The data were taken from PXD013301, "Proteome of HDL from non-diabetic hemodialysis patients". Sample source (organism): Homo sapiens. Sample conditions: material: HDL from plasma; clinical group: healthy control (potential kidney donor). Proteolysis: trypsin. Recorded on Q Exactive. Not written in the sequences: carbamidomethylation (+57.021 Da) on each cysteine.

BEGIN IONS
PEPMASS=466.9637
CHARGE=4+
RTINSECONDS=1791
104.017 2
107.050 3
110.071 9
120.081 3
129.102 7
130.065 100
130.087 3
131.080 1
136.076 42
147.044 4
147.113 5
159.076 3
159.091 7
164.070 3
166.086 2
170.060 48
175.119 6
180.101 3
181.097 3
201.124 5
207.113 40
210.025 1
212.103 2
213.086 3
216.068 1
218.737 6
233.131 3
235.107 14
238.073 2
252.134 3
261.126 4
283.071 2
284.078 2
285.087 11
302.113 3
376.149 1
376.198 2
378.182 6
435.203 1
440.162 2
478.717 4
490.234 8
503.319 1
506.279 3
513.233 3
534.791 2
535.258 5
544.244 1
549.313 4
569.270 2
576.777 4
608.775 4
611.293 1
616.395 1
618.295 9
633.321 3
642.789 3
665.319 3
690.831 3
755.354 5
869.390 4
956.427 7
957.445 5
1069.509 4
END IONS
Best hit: AYWDIM(ox)ISNHQNSNR
Confidence in the match: 99%
Next best: nothing close
Mods: oxidation on M6
Chemical formula: C79H117N25O26S
Monoisotopic mass: 1863.8322 Da
Precursor mass error: -3.5 ppm
Bonds covered: 11 of 14
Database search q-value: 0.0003
Species: Homo sapiens
Measured neutral mass: 1863.826 Da
Matched peaks:
175.119	y1
376.198	y3
490.234	y4
618.295	y5
755.354	y6
378.182	y6++
869.390	y7
435.203	y7++
956.427	y8
478.717	y8++
1069.509	y9
535.258	y9++
608.775	y10++
665.319	y11++
544.244	y13+++
235.107	b2
576.777	y10-CH4SO++
633.321	y11-CH4SO++
207.113	a2
110.071	immonium H
136.076	immonium Y
159.091	immonium W